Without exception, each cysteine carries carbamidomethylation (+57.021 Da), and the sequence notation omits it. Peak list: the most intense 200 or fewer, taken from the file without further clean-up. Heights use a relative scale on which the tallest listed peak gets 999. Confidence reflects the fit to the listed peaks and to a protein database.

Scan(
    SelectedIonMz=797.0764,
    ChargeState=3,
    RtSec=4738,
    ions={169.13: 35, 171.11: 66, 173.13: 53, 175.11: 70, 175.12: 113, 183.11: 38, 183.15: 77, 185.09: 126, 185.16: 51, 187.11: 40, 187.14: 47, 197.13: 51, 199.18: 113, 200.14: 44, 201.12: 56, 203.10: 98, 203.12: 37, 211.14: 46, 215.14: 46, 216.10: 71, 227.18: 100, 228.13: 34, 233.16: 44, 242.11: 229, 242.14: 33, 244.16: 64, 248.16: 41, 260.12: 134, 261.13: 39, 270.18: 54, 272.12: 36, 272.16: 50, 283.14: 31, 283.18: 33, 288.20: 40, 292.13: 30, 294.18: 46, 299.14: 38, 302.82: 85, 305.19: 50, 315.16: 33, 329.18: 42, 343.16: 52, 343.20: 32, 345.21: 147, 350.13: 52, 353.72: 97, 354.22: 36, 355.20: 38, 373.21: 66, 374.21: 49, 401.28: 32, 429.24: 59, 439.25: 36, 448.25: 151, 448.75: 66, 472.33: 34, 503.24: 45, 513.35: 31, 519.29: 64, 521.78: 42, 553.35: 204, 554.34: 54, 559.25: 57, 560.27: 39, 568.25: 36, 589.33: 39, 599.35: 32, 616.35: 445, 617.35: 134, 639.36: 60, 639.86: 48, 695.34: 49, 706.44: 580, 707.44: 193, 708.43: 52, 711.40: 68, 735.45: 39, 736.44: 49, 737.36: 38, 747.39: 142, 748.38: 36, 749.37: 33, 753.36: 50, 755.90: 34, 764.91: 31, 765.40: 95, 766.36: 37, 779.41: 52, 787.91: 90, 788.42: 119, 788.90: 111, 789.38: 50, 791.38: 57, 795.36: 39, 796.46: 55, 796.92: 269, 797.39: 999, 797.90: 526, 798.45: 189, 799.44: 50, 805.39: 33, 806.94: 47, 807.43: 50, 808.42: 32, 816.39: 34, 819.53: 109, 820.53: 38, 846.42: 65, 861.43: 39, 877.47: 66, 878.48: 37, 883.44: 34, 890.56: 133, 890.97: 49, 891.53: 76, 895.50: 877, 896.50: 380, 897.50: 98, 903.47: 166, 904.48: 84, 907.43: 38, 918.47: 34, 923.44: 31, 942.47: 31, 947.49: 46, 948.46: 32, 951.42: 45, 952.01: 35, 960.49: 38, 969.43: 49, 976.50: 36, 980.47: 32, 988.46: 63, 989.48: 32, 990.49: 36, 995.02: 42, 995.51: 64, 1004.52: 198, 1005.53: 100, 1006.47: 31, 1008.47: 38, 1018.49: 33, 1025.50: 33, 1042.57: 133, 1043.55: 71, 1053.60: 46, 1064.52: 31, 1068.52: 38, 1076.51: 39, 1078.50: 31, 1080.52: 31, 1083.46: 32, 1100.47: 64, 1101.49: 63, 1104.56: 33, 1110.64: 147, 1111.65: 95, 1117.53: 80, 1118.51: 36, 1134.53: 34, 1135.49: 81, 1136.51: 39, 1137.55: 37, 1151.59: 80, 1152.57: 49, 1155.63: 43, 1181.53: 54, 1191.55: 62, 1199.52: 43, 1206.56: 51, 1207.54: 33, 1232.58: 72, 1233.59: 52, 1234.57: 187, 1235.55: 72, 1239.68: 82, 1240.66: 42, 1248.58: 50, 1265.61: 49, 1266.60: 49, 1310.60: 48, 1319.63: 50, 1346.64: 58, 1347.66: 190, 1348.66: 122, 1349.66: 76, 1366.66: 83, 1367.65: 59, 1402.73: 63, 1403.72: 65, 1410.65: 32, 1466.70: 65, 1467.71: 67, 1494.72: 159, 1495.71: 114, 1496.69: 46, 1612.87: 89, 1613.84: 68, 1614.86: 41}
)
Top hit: GVDESGADRFTVLFPSGTPLPAR
Confidence: 0.90
Theoretical neutral mass: 2388.2074 Da
Error: -0.0 ppm
Matched intensity: 21%
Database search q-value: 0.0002
Protein's organism: Mus musculus
Observed mass: 2388.207 Da
Annotated peaks: 175.12: y1; 216.10: int(SGA); 242.11: int(PSG); 272.12: b3; 343.16: int(PSGT); 439.25: y9-18^2; 448.25: y9^2; 448.75: y9^2 iso1; 521.78: y10^2; 553.35: y5; 559.25: b11-18^2; 568.25: b11^2; 895.50: y9; 896.50: y9 iso1; 897.50: y9 iso2; 995.02: y19^2; 1042.57: y10; 1135.49: b11; 1234.57: b12; 1347.66: b13; 1348.66: b13 iso1; 1349.66: b13 iso2; 1494.72: b14
Probable second peptide in the scan: TTGIVMDSGDGVTHTVPIYEGYALPHAILR, 4+, precursor 796.66. Ions: 203.10: b2; 260.12: b3; 288.20: y2; 373.21: b4; 472.33: y4; 706.44: y6; 890.56: y8; 1110.64: y10; 1239.68: y11

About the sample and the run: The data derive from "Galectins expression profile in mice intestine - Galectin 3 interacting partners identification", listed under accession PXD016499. Derived from Mus musculus. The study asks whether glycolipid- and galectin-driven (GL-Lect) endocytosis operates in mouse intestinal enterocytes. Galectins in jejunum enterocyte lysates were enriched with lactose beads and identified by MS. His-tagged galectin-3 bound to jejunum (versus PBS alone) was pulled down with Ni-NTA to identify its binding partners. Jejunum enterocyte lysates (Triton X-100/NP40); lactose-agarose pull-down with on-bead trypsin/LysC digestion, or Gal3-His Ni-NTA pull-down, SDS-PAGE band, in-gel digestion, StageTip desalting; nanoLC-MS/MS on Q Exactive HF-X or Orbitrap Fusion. Proteolytic enzyme: trypsin. Tandem mass spectra were obtained by HCD.